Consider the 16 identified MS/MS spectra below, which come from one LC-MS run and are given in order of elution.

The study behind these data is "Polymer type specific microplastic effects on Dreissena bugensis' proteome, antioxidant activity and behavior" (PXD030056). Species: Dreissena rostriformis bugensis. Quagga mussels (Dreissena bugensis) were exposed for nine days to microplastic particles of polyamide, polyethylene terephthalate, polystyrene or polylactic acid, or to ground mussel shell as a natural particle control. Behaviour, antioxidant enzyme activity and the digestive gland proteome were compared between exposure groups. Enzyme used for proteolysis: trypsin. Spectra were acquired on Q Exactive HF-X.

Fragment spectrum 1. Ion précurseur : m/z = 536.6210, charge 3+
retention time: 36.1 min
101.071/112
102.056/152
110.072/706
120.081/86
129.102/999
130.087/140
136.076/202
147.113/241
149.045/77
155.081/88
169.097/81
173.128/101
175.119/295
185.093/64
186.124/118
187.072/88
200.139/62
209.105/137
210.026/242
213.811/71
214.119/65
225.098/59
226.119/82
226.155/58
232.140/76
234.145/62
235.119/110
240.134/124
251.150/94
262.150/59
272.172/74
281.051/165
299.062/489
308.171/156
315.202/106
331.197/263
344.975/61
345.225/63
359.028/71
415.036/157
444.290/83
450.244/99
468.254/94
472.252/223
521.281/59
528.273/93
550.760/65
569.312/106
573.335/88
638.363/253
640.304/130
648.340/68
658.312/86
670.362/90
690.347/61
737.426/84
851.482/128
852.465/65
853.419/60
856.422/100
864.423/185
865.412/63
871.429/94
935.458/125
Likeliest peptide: EKANGASVNVGIHPSK
Confidence in the match: 0.99
Mods: none; Molecular formula: C68H114N22O23; Monoisotopic mass: 1606.8427 Da; Precursor error: -1.0 ppm; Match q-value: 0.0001; Protein: KOW domain-containing protein (DPMN_166102, A0A9D4EW81)
Ions assigned:
mz,ion
102.056,a1
110.072,Imm-H
129.102,y1-H2O
130.087,y1-NH3
147.113,y1
226.119,y4-NH3(2+)
234.145,y2
240.134,b2-H2O
308.171,internal-GIH
331.197,y3
450.244,y4-H2O
468.254,y4
638.363,y6
640.304,b7-H2O
658.312,b7
737.426,y7
851.482,y8
853.419,b9-H2O
871.429,b9

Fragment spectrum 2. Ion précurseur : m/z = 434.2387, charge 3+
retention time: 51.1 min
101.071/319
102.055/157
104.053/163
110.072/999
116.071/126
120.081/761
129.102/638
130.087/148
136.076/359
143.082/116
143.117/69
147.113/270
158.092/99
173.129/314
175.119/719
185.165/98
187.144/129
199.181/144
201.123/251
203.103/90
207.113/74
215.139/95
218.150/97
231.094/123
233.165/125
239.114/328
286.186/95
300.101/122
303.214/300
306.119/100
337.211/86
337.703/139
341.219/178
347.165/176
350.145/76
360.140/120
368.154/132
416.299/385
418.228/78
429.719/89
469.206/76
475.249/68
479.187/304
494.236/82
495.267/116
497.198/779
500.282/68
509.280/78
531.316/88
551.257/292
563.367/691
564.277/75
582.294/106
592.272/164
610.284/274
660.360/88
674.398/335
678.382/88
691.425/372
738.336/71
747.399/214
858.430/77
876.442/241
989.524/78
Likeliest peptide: HTEEIQFLKR
Confidence in the match: 0.99
Mods: none; Molecular formula: C58H93N17O17; Monoisotopic mass: 1299.6935 Da; Precursor error: +0.6 ppm; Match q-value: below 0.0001; Protein: 33 kDa inner dynein arm light chain, axonemal (DPMN_072031, A0A9D3Z8W8)
Ions assigned:
mz,ion
101.071,Imm-Q
102.055,Imm-E
110.072,Imm-H
120.081,Imm-F
158.092,y1-NH3
175.119,y1
239.114,b2
286.186,y2-NH3
303.214,y2
337.703,y5-NH3(2+)
350.145,b3-H2O
360.140,internal-TEE
368.154,b3
416.299,y3
469.206,a4
479.187,b4-H2O
497.198,b4
563.367,y4
592.272,b5-H2O
610.284,b5
674.398,y5-NH3
691.425,y5
738.336,b6

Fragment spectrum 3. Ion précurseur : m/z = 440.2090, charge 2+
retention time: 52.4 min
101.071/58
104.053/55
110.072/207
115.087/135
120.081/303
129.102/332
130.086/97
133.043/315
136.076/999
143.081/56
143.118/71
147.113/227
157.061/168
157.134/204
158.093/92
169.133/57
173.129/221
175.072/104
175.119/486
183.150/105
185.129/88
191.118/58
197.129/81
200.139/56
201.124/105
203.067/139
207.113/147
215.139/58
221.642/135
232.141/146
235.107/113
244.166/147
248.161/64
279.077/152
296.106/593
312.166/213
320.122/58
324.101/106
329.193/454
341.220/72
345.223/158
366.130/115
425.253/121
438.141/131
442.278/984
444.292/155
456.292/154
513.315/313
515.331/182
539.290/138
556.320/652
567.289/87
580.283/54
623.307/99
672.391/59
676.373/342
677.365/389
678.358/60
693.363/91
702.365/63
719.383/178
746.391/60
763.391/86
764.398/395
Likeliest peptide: C(cam)YNLPGR
Confidence in the match: 0.99
Mods: carbamidomethylation on C1; Molecular formula: C37H58N12O11S; Monoisotopic mass: 878.4069 Da; Precursor error: -3.9 ppm; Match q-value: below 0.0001; Protein: Basement membrane-specific heparan sulfate proteoglycan core protein (DPMN_129146, A0A9D4H579)
Ions assigned:
mz,ion
133.043,a1
136.076,Imm-Y
158.093,y1-NH3
175.119,y1
221.642,y4(2+)
232.141,y2
296.106,a2
312.166,y3-NH3
324.101,b2
329.193,y3
425.253,y4-NH3
438.141,b3
442.278,y4
539.290,y5-NH3
556.320,y5
719.383,y6

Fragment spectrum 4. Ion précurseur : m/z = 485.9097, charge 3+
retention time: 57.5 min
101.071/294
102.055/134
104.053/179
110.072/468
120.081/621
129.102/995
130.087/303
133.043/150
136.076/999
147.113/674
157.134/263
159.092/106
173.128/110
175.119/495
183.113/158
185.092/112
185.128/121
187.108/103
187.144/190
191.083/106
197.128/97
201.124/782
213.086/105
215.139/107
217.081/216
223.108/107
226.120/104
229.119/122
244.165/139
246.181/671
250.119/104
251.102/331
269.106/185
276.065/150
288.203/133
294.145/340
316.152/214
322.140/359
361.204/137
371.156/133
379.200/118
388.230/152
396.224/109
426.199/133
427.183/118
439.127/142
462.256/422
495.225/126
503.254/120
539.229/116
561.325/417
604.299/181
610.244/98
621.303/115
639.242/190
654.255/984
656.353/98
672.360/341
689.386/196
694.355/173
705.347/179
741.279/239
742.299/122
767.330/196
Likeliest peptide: KSYC(cam)DIQVTDVK
Confidence in the match: 0.99
Mods: carbamidomethylation on C4; Molecular formula: C62H102N16O22S; Monoisotopic mass: 1454.7075 Da; Precursor error: -0.2 ppm; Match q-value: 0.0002; Protein: Coatomer subunit delta (DPMN_076445, A0A9D3YJ31)
Ions assigned:
mz,ion
101.071,Imm-Q
129.102,y1-H2O
130.087,y1-NH3
133.043,Imm-C(cam)
136.076,Imm-Y
147.113,y1
246.181,y2
316.152,internal-VTD
361.204,y3
379.200,b3
439.127,internal-YC(cam)D
462.256,y4
539.229,b4
561.325,y5
654.255,b5
672.360,y6-NH3
689.386,y6

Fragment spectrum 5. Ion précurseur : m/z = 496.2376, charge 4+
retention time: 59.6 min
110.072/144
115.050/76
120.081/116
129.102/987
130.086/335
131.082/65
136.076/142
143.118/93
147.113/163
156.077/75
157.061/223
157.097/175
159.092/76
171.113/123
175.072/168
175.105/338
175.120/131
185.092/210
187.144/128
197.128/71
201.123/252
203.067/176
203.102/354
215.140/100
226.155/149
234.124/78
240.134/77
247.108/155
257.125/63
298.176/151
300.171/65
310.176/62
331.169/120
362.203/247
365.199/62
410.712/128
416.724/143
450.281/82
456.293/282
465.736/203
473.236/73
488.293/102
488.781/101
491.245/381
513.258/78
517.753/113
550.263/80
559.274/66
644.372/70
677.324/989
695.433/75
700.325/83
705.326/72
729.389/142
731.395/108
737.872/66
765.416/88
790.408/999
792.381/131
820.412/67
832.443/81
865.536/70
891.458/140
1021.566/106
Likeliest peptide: SDIEKDIM(ox)SDTSGHFKR
Confidence in the match: 0.90
Mods: oxidation on M8; Molecular formula: C82H132N24O31S; Monoisotopic mass: 1980.9211 Da; Precursor error: +0.1 ppm; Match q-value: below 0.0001; Protein: Annexin (DPMN_055249, A0A9D4HQH4)
Ions assigned:
mz,ion
110.072,Imm-H
120.081,Imm-F
175.072,a2
175.120,y1
203.067,b2
416.724,y7(2+)
450.281,y3
513.258,y13(3+)
517.753,y9(2+)
644.372,y5
705.326,y12(2+)
731.395,y6
832.443,y7
Likely co-fragmented peptide: TTLWEGGTK (2+), giving y1 147.113, b2 203.102, y4 362.203, y5 491.245, y6 677.324, y7 790.408, y8 891.458

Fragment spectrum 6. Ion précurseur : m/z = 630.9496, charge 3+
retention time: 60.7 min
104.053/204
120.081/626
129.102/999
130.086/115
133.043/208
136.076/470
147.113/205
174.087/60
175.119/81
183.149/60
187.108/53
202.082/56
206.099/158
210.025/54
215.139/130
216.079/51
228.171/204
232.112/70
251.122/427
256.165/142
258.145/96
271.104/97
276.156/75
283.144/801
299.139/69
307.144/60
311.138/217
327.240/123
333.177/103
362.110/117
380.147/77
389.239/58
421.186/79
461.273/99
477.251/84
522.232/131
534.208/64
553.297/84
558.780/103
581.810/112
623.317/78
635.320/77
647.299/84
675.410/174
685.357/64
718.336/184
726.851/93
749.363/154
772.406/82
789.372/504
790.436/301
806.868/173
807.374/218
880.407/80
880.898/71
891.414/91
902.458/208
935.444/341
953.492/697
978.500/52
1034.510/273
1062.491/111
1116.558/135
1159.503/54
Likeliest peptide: MFC(cam)MTDDRTDKTLEK
Confidence in the match: 0.99
Mods: carbamidomethylation on C3; Molecular formula: C77H127N21O28S3; Monoisotopic mass: 1889.8322 Da; Precursor error: -2.7 ppm; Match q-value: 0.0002; Protein: Ankyrin (DPMN_032705, A0A9D4RI74)
Ions assigned:
mz,ion
104.053,Imm-M
120.081,Imm-F
129.102,y1-H2O
130.086,y1-NH3
133.043,Imm-C(cam)
147.113,y1
251.122,a2
258.145,y2-H2O
276.156,y2
389.239,y3
553.297,y9(2+)
718.336,y12-NH3(2+)
726.851,y12(2+)
806.868,y13(2+)
807.374,y13(2+) 13C
880.407,y14(2+)

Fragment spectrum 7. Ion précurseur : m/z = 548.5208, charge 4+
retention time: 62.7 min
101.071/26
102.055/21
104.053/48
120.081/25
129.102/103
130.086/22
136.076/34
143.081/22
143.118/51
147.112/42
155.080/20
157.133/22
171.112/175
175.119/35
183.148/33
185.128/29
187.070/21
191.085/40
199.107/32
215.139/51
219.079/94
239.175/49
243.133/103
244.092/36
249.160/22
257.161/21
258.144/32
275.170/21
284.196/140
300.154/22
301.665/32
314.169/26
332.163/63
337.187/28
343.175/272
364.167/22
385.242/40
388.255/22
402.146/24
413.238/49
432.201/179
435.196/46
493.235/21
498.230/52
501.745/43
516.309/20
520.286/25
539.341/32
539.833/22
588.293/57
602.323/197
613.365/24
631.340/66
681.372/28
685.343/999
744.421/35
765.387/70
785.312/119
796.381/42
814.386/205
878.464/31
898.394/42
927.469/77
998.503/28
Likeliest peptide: KKTQDASNEMADQIDQLQK
Confidence in the match: 0.90
Mods: none; Molecular formula: C89H151N27O35S; Monoisotopic mass: 2190.0587 Da; Precursor error: -2.1 ppm; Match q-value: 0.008
Ions assigned:
mz,ion
101.071,Imm-Q
102.055,Imm-E
104.053,Imm-M
129.102,b2(2+)
130.086,y1-NH3
147.112,y1
171.112,b3-NH3(2+)
257.161,y2-H2O
258.144,y2-NH3
275.170,y2
388.255,y3
493.235,b9-NH3(2+)
501.745,b9(2+)
516.309,y4
631.340,y5
744.421,y6
Likely co-fragmented peptide: VAIEPGVPC(cam)R (2+), giving y1 175.119, b3 284.196, b4 413.238, y3 432.201, y5 588.293, y6 685.343, y7 814.386, y8 927.469, y9 998.503

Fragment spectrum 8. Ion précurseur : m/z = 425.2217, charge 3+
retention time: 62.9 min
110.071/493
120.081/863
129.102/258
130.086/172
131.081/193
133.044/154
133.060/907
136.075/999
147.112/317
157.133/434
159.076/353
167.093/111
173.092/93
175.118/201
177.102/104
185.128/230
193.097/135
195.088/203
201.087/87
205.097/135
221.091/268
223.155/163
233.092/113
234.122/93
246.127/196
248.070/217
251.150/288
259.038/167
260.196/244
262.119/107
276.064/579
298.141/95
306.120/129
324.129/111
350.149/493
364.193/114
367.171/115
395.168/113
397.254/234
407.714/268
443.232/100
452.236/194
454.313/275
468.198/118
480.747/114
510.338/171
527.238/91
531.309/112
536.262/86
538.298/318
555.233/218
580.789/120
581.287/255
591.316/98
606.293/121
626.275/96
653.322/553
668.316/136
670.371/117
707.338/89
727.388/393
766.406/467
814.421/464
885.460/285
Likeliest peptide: LAEGHIDYLSR
Confidence in the match: 0.99
Mods: none; Molecular formula: C56H88N16O18; Monoisotopic mass: 1272.6463 Da; Precursor error: -2.3 ppm; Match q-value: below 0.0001; Protein: F-box domain-containing protein (DPMN_134354, A0A9D4JDR7)
Ions assigned:
mz,ion
110.071,Imm-H
136.075,Imm-Y
157.133,a2
175.118,y1
185.128,b2
306.120,internal-EGH-H2O
324.129,internal-EGH
395.168,internal-AEGH
443.232,y7-H2O(2+)
452.236,y7(2+)
480.747,y8(2+)
536.262,y9-H2O(2+)
538.298,y4
580.789,y10(2+)
653.322,y5
766.406,y6
885.460,y7-H2O

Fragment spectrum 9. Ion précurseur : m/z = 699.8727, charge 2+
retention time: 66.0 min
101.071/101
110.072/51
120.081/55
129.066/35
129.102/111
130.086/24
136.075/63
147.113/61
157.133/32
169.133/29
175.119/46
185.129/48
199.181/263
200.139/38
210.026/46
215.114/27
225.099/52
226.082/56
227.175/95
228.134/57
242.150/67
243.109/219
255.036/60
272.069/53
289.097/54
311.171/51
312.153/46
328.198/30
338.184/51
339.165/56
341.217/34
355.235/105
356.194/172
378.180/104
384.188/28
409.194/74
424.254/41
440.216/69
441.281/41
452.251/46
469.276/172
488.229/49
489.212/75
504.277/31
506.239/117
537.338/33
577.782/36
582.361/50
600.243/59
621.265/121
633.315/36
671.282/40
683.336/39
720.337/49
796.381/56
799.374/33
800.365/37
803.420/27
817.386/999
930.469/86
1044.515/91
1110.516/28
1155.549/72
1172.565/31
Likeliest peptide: IIQNIPVDQC(cam)AK
Confidence in the match: 0.99
Mods: carbamidomethylation on C10; Molecular formula: C60H103N17O19S; Monoisotopic mass: 1397.7337 Da; Precursor error: -2.0 ppm; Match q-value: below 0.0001
Ions assigned:
mz,ion
101.071,Imm-Q
129.102,y1-H2O
130.086,y1-NH3
147.113,y1
199.181,a2
200.139,y2-H2O
215.114,internal-QN-CO
227.175,b2
228.134,internal-NI
242.150,internal-IQ
243.109,internal-QN
289.097,internal-QC(cam)
312.153,internal-PVD
355.235,b3
356.194,internal-IQN
378.180,y3
409.194,y7(2+)
424.254,internal-NIPV
440.216,internal-PVDQ
441.281,a4
452.251,b4-NH3
469.276,b4
488.229,y4-H2O
489.212,y4-NH3
506.239,y4
577.782,y10-H2O(2+)
582.361,b5
600.243,internal-PVDQC(cam)
621.265,y5
671.282,internal-PVDQC(cam)A
720.337,y6
799.374,y7-H2O
800.365,y7-NH3
817.386,y7
930.469,y8
1044.515,y9
1155.549,y10-NH3
1172.565,y10

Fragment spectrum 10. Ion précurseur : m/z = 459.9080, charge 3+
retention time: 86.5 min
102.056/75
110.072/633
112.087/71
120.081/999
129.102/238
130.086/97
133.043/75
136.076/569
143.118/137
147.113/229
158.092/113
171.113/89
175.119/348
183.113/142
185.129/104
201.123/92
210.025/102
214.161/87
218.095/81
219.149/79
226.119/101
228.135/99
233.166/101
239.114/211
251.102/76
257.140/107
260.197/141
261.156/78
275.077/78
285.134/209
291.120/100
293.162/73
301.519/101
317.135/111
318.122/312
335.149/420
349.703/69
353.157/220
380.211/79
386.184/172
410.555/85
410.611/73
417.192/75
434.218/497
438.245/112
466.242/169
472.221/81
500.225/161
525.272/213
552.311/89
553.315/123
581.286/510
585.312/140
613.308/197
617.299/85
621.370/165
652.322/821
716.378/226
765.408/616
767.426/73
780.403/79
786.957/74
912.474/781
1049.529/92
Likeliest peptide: INTHFIAFVC(cam)R
Confidence in the match: 0.99
Mods: carbamidomethylation on C10; Molecular formula: C63H96N18O15S; Monoisotopic mass: 1376.7023 Da; Precursor error: -0.1 ppm; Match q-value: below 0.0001; Protein: Ubiquitin carboxyl-terminal hydrolase (DPMN_104498, A0A9D4HD88)
Ions assigned:
mz,ion
110.072,Imm-H
112.087,Imm-R-NH3
120.081,Imm-F
133.043,Imm-C(cam)
158.092,y1-NH3
175.119,y1
185.129,internal-IA
228.135,b2
239.114,internal-TH
257.140,internal-HF-CO
285.134,internal-HF
318.122,y2-NH3
335.149,y2
353.157,internal-NTH
386.184,internal-THF
417.192,y3-NH3
434.218,y3
438.245,a4
466.242,b4
500.225,internal-NTHF
525.272,y8(2+)
581.286,y4
585.312,a5
613.308,b5
652.322,y5
765.408,y6
780.403,b7-NH3
912.474,y7
1049.529,y8

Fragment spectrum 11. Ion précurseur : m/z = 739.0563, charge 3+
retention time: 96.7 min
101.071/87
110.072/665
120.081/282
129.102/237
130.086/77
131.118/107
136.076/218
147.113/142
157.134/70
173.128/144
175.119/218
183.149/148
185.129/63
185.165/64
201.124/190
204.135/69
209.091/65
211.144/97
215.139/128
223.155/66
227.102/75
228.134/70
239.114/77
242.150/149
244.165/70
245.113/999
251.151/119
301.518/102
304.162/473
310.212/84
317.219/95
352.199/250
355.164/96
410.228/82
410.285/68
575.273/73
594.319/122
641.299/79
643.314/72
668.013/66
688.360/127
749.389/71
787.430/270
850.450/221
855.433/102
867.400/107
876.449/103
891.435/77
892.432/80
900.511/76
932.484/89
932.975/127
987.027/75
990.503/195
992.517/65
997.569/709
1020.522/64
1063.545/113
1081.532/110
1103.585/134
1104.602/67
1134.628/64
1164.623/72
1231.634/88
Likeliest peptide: LTHLEFNPEHPIVIVGDER
Confidence in the match: 0.99
Mods: none; Molecular formula: C100H155N27O30; Monoisotopic mass: 2214.1433 Da; Precursor error: +1.7 ppm; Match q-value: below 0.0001; Protein: Homeobox domain-containing protein (DPMN_109000, A0A9D4K9H3)
Ions assigned:
mz,ion
110.072,Imm-H
120.081,Imm-F
175.119,y1
215.139,b2
304.162,y2
310.212,internal-PIV
352.199,b3
575.273,y5
594.319,b5
688.360,y6
787.430,y7
855.433,b7
900.511,y8
932.484,y16(2+)
997.569,y9
1081.532,b9
1134.628,y10

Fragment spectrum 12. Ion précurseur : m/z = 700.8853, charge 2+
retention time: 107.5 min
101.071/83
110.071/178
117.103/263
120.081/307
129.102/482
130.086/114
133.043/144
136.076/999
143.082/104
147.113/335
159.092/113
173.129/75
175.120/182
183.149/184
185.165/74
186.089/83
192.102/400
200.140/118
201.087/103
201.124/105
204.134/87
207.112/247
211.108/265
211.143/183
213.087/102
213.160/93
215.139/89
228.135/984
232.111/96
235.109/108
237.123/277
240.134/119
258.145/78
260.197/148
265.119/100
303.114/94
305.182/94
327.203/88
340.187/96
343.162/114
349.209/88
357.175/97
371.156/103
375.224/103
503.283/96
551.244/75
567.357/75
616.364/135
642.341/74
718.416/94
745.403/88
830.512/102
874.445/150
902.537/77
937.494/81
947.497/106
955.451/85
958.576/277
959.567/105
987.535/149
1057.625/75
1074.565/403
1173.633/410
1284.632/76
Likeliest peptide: VQVSLEELQDLK
Confidence in the match: 0.99
Mods: none; Molecular formula: C61H105N15O22; Monoisotopic mass: 1399.7559 Da; Precursor error: +0.1 ppm; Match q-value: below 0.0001; Protein: Dynein heavy chain, cytoplasmic (DPMN_093307, A0A9D4R1R3)
Ions assigned:
mz,ion
101.071,Imm-Q
129.102,y1-H2O
130.086,y1-NH3
147.113,y1
200.140,a2
211.108,b2-NH3
228.135,b2
260.197,y2
327.203,b3
357.175,internal-LQD
375.224,y3
503.283,y4
616.364,y5
642.341,y11-H2O(2+)
745.403,y6
874.445,y7
987.535,y8
1074.565,y9
1173.633,y10

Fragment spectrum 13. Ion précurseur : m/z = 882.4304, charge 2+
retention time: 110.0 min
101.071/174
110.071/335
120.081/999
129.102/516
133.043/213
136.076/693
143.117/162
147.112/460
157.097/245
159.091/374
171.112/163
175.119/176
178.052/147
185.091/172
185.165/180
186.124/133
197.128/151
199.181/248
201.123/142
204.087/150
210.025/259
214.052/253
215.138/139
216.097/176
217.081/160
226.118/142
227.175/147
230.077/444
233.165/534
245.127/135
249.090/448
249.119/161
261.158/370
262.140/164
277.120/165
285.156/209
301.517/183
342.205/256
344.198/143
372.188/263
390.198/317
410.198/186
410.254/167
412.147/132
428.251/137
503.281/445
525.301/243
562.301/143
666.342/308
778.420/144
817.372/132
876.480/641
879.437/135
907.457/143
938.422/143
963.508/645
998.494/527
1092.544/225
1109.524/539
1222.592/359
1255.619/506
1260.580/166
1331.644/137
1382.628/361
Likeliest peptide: LYTMYESPLYLQDK
Confidence in the match: 0.90
Alternative assignments: LTYMYESPLYLQDK (0.05)
Mods: none; Molecular formula: C82H122N16O25S; Monoisotopic mass: 1762.8488 Da; Precursor error: -1.4 ppm; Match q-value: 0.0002; Protein: Palmitoyl-protein thioesterase 1 (DPMN_073926, A0A9D3YGQ0)
Ions assigned (first sequence):
mz,ion
101.071,Imm-Q
129.102,y1-H2O
136.076,Imm-Y
147.112,y1
262.140,y2
372.188,y3-H2O
390.198,y3
503.281,y4
666.342,y5
817.372,y13-NH3(2+)
876.480,y7
963.508,y8
1092.544,y9
1255.619,y10

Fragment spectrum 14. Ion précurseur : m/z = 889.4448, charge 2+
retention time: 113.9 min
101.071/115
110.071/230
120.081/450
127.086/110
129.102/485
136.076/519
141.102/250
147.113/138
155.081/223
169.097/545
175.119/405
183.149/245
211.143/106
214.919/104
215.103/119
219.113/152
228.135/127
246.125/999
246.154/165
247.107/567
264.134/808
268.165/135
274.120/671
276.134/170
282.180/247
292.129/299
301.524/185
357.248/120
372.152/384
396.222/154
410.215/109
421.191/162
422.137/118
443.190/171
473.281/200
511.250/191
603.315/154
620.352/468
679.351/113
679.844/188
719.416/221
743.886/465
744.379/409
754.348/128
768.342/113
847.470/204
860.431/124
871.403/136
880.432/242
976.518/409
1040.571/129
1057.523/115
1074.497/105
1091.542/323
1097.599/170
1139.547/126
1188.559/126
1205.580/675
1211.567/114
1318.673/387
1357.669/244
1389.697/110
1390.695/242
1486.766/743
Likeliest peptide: QYPALNDEQVFNLAR
Confidence in the match: 0.99
Mods: none; Molecular formula: C79H120N22O25; Monoisotopic mass: 1776.8795 Da; Precursor error: -2.5 ppm; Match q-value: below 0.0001
Ions assigned:
mz,ion
101.071,a1
120.081,Imm-F
136.076,Imm-Y
141.102,internal-PA-CO
169.097,internal-PA
175.119,y1
228.135,internal-LN
246.154,y2
264.134,a2
274.120,b2-H2O
282.180,internal-PAL
292.129,b2
372.152,b3-NH3
396.222,internal-PALN
443.190,b4-NH3
473.281,y4
511.250,internal-PALND
603.315,y5-NH3
620.352,y5
719.416,y6
743.886,y13(2+)
847.470,y7
880.432,p-H2O(2+)
976.518,y8
1091.542,y9
1188.559,y10-NH3
1205.580,y10
1318.673,y11
1389.697,y12
1486.766,y13

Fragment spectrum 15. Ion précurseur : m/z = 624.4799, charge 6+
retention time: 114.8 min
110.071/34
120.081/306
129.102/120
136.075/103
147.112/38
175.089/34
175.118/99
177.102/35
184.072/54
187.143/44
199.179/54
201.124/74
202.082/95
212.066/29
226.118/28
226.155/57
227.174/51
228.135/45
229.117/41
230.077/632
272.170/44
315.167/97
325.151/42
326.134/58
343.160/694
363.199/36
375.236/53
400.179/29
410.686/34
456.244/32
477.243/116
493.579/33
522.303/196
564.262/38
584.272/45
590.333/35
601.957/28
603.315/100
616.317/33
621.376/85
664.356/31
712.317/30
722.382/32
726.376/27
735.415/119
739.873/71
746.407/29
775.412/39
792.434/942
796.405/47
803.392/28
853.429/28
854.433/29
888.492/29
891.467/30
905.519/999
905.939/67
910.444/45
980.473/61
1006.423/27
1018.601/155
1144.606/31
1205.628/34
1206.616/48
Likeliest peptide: VDKLEHPKPDFGDLNNLGFGDLDPKNEFINSTR
Confidence in the match: 0.90
Mods: none; Molecular formula: C166H253N45O54; Monoisotopic mass: 3740.8435 Da; Precursor error: -2.1 ppm; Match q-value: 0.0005; Protein: Arginine kinase (DPMN_052597, A0A9D4CLS7)
Ions assigned:
mz,ion
110.071,Imm-H
120.081,Imm-F
175.118,y1
363.199,y3
477.243,y4
493.579,b13(3+)
590.333,y5
603.315,y10(2+)
722.382,b6
739.873,b13(2+)
796.405,b14(2+)
803.392,y14(2+)
853.429,b15(2+)
910.444,b16(2+)
980.473,y8
1205.628,y10

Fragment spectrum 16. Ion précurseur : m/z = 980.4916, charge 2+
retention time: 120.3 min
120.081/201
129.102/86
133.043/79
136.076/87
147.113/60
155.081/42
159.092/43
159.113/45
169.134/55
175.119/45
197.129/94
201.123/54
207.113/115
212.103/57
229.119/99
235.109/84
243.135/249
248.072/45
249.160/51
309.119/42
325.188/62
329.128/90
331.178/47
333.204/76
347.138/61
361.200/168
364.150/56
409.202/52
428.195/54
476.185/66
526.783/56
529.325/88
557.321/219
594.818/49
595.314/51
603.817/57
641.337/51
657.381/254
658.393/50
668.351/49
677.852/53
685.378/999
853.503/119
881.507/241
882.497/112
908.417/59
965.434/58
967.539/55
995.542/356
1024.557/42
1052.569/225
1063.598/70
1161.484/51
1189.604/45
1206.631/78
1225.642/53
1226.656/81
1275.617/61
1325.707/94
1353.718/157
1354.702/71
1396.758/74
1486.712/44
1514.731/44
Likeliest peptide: RGFPVQPVNGPGFC(cam)SVEL
Confidence in the match: 0.90
Mods: carbamidomethylation on C14; Molecular formula: C88H134N24O25S; Monoisotopic mass: 1958.9673 Da; Precursor error: +0.7 ppm; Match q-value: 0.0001; Protein: Beta-hexosaminidase (DPMN_048373, A0A9D4DDB0)
Ions assigned:
mz,ion
120.081,Imm-F
133.043,Imm-C(cam)
155.081,internal-GP
169.134,internal-PV-CO
197.129,internal-PV
201.123,internal-VE-CO
212.103,internal-GPG
229.119,internal-VE
243.135,y2-H2O
248.072,internal-C(cam)S
325.188,internal-PVQ
329.128,internal-C(cam)SV-H2O
333.204,a3
347.138,internal-C(cam)SV
361.200,b3
526.783,b10(2+)
529.325,a5
557.321,b5
594.818,b12-H2O(2+)
595.314,b12-NH3(2+)
603.817,b12(2+)
657.381,a6
668.351,b6-NH3
685.378,b6
853.503,a8
881.507,b8
908.417,y8
965.434,y9
995.542,b9
1052.569,b10
1189.604,b12-NH3
1206.631,b12
1275.617,y12
1325.707,a13
1353.718,b13